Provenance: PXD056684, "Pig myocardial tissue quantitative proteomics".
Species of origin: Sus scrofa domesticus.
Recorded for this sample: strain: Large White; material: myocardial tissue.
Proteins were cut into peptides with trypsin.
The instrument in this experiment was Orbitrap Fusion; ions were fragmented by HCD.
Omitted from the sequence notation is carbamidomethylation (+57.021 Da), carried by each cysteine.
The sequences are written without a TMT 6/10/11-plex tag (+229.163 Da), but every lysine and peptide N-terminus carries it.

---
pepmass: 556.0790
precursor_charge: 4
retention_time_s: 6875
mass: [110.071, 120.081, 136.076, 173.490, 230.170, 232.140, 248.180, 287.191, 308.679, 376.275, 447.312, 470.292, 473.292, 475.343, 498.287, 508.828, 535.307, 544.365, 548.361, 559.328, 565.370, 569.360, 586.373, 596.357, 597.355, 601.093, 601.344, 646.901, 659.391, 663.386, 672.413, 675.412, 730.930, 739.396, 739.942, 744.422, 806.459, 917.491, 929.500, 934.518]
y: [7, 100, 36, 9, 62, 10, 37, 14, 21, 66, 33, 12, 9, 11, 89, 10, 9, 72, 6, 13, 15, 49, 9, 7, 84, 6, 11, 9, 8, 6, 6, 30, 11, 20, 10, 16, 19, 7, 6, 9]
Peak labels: 376.275 y(1) +K, 447.312 y(2) +A, 544.365 y(3) +P, 659.391 y(4) +D, 508.828 y(5)(2+) +K, 565.370 y(6)(2+) +L, 646.901 y(7)(2+) +Y, 675.412 y(8)(2+) +G, 287.191 b(1) +G, 498.287 b(3) +PN, 597.355 b(4) +V, 744.422 b(5) +F, 929.500 b(7) +QG, 730.930 y(9)-17(2+), 470.292 a(3), 569.360 a(4), 473.292 int(KD), 586.373 int(LKD), 120.081 imm. F, 136.076 imm. Y, 230.170 tag ion
Putative IDs: {"GPNVFQGYLKDPAK": 0.99}
Modified residues: only the fixed ones
Molecular formula: C95[13C]12H168N21[15N]3O26
Calculated mass: 2220.2875 Da
Mass error: -0.3 ppm
Share of listed intensity explained: 77%
Species: Sus scrofa
Measured neutral mass: 2220.287 Da
Stretches of unproven order: P2-N3